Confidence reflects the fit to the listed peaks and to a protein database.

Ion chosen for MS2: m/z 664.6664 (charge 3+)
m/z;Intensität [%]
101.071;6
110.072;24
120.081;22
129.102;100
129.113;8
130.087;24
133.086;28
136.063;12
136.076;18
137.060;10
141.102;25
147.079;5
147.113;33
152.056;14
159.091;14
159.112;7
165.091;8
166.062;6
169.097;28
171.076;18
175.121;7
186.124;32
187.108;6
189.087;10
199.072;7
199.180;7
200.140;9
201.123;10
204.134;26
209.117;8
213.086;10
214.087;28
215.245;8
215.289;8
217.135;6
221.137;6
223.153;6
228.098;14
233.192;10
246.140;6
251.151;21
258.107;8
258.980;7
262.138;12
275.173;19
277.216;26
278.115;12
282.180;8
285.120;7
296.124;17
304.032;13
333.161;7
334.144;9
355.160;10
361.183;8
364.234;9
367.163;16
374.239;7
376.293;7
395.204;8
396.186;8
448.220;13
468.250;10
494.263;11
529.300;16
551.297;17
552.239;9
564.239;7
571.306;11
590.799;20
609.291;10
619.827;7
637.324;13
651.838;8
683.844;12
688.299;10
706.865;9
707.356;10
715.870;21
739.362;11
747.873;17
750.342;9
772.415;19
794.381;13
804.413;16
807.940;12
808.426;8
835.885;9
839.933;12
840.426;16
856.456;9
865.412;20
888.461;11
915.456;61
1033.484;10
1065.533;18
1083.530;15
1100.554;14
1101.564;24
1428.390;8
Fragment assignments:
mz,ion
147.11,y1 +K
204.13,y2 +G
275.17,y3 +A
374.24,y4 +V
683.84,y12(2+)
747.87,y13(2+) +Q
804.41,y14(2+) +I
839.93,y15(2+) +A
888.46,y16(2+) +P
129.10,y1-H2O
130.09,y1-NH3
186.12,y2-H2O
187.11,y2-NH3
715.87,y13-CH4SO(2+)
739.36,y13-NH3(2+)
772.42,y14-CH4SO(2+)
856.46,y16-CH4SO(2+)
199.07,b2-H2O
296.12,b3-H2O
367.16,b4-H2O
609.29,b6-NH3
189.09,a2
282.18,int. PAI
101.07,Imm-Q
129.11,Imm-R
136.08,Imm-Y
Match: ESPAIQEATM[+15.9949]RPYQVAGK (99%)
Formula: C85H138N24O29S
Calculated monoisotopic mass: 1990.9782 Da
Precursor error: -0.4 ppm
Share of listed intensity explained: 33%
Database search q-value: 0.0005
Organism: Helicobacter cinaedi

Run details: Organism(s): Helicobacter cinaedi CCUG 18818 = ATCC BAA-847. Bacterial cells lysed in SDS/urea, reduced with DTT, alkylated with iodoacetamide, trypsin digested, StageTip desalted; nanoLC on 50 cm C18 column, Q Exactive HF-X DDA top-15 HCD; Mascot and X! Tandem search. Sample details: strain: ATCC BAA-847. Enzyme used for proteolysis: trypsin.